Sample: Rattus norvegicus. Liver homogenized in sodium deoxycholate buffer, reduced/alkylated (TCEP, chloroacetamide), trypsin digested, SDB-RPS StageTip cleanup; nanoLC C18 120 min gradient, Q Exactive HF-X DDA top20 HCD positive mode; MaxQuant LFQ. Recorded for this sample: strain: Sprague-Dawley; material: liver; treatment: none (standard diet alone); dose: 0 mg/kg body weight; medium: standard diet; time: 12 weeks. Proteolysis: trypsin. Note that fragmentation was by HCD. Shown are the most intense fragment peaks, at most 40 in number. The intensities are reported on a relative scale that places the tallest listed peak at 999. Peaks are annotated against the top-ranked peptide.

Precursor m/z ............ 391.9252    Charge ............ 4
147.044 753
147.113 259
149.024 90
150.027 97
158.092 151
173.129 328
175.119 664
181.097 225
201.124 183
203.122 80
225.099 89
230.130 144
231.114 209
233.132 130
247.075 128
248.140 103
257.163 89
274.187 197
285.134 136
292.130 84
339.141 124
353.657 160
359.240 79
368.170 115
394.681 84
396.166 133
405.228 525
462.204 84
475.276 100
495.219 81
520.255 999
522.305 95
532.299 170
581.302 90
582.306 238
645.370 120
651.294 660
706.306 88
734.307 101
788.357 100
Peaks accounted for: 520.255 is y4+ | 175.119 is y1+ | 651.294 is y5+ | 405.228 is y3+ | 274.187 is y2+ | 158.092 is y1-NH3+ | 285.134 is internal FH | 247.075 is internal MD | 339.141 is internal HSN | 788.357 is y6+ | 257.163 is y2-NH3+ | 225.099 is internal HS | 394.681 is y6++ | 292.130 is b2+ | 495.219 is y8++ | 203.122 is y3++
Candidate peptides:
#1 YQFHSNHMDMVR (confidence 99%)
PTMs: none
Calculated monoisotopic mass: 1563.6711 Da
Precursor error: +0.4 ppm
Bonds covered: 8 of 11
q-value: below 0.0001
Protein: 5-formyltetrahydrofolate cyclo-ligase (Mthfs, A0ABK0LXC0)
Residues: 83-94
Protein's organism: Rattus norvegicus
Precursor neutral mass: 1563.672 Da
Order not shown by the fragments: Y1-Q2, F3-H4, S5-N6